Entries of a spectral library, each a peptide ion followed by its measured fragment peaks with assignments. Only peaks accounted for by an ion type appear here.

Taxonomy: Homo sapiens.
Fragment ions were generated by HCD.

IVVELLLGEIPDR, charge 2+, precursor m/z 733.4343
686.345;999 [y6] 799.430;451 [y7] 912.507;425 [y8] 185.165;346 [a2] 213.159;342 [b2]
387.198;247 [y3] 500.283;240 [y4] 554.353;234 [b5] 175.119;233 [y1] 441.270;232 [b4]
1025.590;221 [y9] 1154.633;217 [y10] 1253.693;213 [y11] 455.286;207 [VELL internal] 229.118;192 [VE internal]
448.255;173 [y8-NH3^2] 342.202;156 [VEL internal] 201.123;87 [VE-CO internal] 667.438;66 [b6] 312.229;65 [b3]
629.326;65 [y5] 356.219;64 [ELL internal] 328.187;62 [VVE internal] 273.119;44 [y2-NH3] 102.056;36 [immonium E]
Confidence in the match: 99%